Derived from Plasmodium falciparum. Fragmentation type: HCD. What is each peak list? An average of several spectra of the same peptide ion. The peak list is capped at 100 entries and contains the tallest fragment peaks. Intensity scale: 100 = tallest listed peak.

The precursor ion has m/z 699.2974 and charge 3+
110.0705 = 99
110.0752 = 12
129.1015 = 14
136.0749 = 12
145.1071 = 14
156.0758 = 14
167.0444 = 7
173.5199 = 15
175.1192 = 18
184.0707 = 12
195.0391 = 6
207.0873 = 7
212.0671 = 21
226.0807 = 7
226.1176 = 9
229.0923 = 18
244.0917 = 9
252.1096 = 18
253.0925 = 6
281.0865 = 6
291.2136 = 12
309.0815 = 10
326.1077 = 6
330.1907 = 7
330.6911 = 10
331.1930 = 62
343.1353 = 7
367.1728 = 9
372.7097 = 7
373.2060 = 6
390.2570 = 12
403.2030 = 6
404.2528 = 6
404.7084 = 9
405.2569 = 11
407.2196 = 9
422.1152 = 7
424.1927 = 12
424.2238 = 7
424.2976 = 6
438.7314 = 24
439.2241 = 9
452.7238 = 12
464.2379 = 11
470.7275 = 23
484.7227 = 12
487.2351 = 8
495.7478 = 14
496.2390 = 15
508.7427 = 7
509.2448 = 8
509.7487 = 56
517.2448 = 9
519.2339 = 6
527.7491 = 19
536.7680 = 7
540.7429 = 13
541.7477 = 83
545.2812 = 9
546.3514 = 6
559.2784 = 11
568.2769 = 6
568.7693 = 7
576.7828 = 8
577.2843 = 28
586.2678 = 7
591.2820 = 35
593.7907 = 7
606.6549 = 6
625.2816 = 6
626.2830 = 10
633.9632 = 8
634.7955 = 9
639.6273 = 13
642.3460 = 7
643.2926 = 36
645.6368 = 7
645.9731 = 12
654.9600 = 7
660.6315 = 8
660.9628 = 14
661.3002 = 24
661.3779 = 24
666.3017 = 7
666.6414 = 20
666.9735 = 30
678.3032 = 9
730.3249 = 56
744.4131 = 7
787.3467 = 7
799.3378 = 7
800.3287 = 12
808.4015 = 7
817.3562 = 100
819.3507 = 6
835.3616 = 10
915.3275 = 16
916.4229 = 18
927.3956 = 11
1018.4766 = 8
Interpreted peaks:
- 145.11: intact tag
- 175.12: y1
- 331.19: b3^2+
- 343.14: internal NNN
- 403.20: y3
- 404.71: b4^2+
- 422.12: internal M[Oxidation]C[Carbamidomethyl]N
- 484.72: b5^2+
- 517.24: y4
- 541.75: b6^2+
- 546.35: b2
- 586.27: y5-H3PO4
- 591.28: b7^2+
- 626.28: b8-NH3^2+
- 634.80: b8^2+
- 643.29: y6-H3PO4
- 661.38: b3
- 666.64: prec-H3PO4^3+
- 666.97: prec-H3PO4^3+ iso1
- 678.30: b9^2+
- 730.32: y7-H3PO4
- 744.41: b4-CH4SO
- 808.40: b4
- 817.36: y8-H3PO4
- 915.33: y8
- 916.42: y9-H3PO4
- 1018.48: b6-CH4SO
ID: [iTRAQ4plex]-K[iTRAQ4plex]EDM[Oxidation]C[Carbamidomethyl]NVSSGS[Phospho]NNNR [0.90]; [iTRAQ4plex]-K[iTRAQ4plex]EDM[Oxidation]C[Carbamidomethyl]NVSS[Phospho]GSNNNR [0.10]
Too few site-determining ions to place the modification firmly.
Modifications: an iTRAQ 4-plex tag on the N-terminus, an iTRAQ 4-plex tag on K1, oxidation on M4, carbamidomethylation on C5 and phosphorylation on S11
Chemical formula: C71[13C]6H131N26[15N]2O34PS2
Intensity explained: 41%
Bonds covered: 11 of 14
Stretches of unproven order: K1-E2, G10-S11